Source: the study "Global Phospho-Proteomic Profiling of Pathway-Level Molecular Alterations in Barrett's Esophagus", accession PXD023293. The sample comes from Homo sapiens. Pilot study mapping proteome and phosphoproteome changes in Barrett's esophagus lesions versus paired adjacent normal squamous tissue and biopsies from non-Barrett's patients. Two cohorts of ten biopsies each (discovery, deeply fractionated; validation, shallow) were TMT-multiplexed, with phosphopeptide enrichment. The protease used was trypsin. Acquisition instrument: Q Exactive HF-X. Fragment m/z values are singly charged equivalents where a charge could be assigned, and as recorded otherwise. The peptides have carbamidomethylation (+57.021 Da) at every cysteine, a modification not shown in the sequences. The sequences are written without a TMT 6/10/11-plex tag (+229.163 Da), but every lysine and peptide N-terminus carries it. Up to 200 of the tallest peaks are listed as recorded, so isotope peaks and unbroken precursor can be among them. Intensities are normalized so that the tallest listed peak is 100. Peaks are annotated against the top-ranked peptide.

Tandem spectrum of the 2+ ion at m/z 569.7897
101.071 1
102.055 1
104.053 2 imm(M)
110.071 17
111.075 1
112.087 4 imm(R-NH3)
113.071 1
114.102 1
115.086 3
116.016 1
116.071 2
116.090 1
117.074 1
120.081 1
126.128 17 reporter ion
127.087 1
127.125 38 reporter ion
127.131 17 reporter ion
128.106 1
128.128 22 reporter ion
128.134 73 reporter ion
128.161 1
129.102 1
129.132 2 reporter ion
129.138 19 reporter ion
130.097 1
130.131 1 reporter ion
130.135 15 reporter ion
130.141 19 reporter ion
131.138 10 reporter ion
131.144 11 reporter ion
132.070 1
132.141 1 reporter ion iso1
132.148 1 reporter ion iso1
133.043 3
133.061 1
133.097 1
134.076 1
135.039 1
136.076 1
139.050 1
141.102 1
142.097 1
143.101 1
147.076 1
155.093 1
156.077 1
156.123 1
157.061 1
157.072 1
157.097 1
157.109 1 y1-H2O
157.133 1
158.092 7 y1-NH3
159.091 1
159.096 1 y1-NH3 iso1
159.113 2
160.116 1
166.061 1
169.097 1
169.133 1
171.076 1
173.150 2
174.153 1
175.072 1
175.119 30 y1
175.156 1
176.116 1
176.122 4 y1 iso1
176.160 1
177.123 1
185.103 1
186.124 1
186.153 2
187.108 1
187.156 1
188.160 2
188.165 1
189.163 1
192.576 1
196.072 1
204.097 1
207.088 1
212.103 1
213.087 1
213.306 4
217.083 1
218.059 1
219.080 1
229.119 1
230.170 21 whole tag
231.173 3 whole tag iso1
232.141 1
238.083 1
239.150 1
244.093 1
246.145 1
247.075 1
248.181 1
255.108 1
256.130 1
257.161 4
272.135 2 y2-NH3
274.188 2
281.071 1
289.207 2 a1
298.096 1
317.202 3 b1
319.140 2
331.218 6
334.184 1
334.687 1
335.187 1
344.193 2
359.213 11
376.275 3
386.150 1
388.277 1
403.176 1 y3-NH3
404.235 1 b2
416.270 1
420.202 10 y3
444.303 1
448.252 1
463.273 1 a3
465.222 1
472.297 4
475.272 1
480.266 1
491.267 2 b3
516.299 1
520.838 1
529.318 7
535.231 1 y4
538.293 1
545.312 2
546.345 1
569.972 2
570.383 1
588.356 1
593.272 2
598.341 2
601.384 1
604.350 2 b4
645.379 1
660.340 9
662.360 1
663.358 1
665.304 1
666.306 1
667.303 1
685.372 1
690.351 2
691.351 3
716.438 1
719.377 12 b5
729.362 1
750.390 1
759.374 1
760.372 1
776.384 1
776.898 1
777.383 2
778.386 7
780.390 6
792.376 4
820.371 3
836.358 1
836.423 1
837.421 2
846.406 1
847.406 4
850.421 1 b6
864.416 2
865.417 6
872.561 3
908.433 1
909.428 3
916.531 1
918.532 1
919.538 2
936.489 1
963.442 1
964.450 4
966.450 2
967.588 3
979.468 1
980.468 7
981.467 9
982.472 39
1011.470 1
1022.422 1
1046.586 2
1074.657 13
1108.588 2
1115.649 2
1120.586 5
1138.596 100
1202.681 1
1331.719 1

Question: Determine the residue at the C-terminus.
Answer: R (arginine).

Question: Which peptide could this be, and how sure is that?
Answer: SSSLDMNR, 0.90

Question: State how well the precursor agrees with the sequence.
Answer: The calculated value is m/z 569.7898, and the resulting error is -0.2 ppm.

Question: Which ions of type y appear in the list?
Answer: y1, y3 and y4.